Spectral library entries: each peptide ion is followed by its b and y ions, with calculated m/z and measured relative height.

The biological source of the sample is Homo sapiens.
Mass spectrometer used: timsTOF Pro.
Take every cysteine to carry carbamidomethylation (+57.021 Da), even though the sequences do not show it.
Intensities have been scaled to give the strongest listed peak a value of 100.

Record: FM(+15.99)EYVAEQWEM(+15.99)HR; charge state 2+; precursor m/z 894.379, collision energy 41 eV
295.111 | 67 (b2); 424.154 | 100 (b3); 459.213 | 68 (y3); 587.217 | 28 (b4); 588.256 | 37 (y4); 686.285 | 39 (b5); 757.323 | 9 (b6); 774.335 | 40 (y5); 902.394 | 10 (y6); 1031.436 | 28 (y7)
1102.474 | 40 (y8); 1201.542 | 33 (y9); 1493.648 | 36 (y11)

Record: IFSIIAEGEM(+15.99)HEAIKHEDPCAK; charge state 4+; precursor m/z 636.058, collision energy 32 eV
261.160 | 43 (b2); 348.192 | 21 (b3); 428.685 | 62 (y7^2); 461.276 | 57 (b4); 475.233 | 49 (y4); 492.732 | 86 (y8^2); 590.260 | 52 (y5); 719.303 | 9 (y6); 791.361 | 39 (y13^2); 856.362 | 10 (y7)
884.393 | 100 (y15^2); 948.914 | 24 (y16^2); 984.433 | 47 (y17^2); 984.457 | 20 (y8); 1040.975 | 24 (y18^2); 1097.541 | 46 (y9); 1168.578 | 37 (y10)

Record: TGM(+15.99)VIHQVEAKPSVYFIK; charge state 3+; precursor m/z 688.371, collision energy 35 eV
260.197 | 40 (y2); 306.112 | 48 (b3); 405.180 | 45 (b4); 407.265 | 79 (y3); 427.245 | 78 (y7^2); 441.729 | 45 (b8^2); 491.292 | 50 (y8^2); 506.250 | 50 (b9^2); 518.264 | 28 (b5); 526.811 | 38 (y9^2)
541.769 | 36 (b10^2); 570.329 | 70 (y4); 591.332 | 41 (y10^2); 605.816 | 32 (b11^2); 640.866 | 6 (y11^2); 655.323 | 39 (b6); 669.397 | 66 (y5); 704.895 | 43 (y12^2); 756.429 | 16 (y6); 773.425 | 62 (y13^2)
783.382 | 36 (b7); 828.924 | 78 (b15^2); 829.967 | 32 (y14^2); 853.482 | 100 (y7); 879.501 | 37 (y15^2); 882.450 | 33 (b8); 902.459 | 41 (b16^2); 953.019 | 33 (y16^2); 981.577 | 25 (y8); 1011.493 | 7 (b9)
1052.614 | 28 (y9); 1082.530 | 25 (b10); 1181.656 | 24 (y10); 1408.783 | 7 (y12)

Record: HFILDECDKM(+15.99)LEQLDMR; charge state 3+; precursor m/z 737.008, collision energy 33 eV
285.135 | 72 (b2); 306.159 | 100 (y2); 398.219 | 62 (b3); 421.186 | 29 (y3); 511.303 | 20 (b4); 526.249 | 57 (y8^2); 534.270 | 66 (y4); 590.297 | 54 (y9^2); 626.330 | 36 (b5); 647.810 | 89 (y10^2)
653.284 | 91 (b10^2); 662.329 | 9 (y5); 709.826 | 50 (b11^2); 727.825 | 69 (y11^2); 755.372 | 46 (b6); 791.372 | 26 (y6); 792.347 | 57 (y12^2); 838.376 | 34 (b13^2); 894.918 | 41 (b14^2); 904.456 | 45 (y7)
906.402 | 21 (y14^2); 915.403 | 50 (b7); 952.432 | 55 (b15^2); 962.944 | 77 (y15^2); 1030.430 | 22 (b8); 1036.479 | 54 (y16^2); 1051.491 | 8 (y8); 1158.525 | 52 (b9); 1418.644 | 9 (b11)

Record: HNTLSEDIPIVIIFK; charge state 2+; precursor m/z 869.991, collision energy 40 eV
252.109 | 48 (b2); 294.181 | 92 (y2); 353.157 | 57 (b3); 407.265 | 71 (y3); 466.241 | 77 (b4); 520.349 | 81 (y4); 553.273 | 24 (b5); 619.418 | 58 (y5); 682.315 | 27 (b6); 797.342 | 56 (b7)
829.555 | 100 (y7); 910.427 | 62 (b8); 942.639 | 60 (y8); 1007.479 | 24 (b9); 1057.666 | 55 (y9); 1120.563 | 27 (b10); 1186.708 | 71 (y10); 1219.632 | 23 (b11); 1273.740 | 55 (y11); 1332.716 | 37 (b12)
1487.872 | 34 (y13)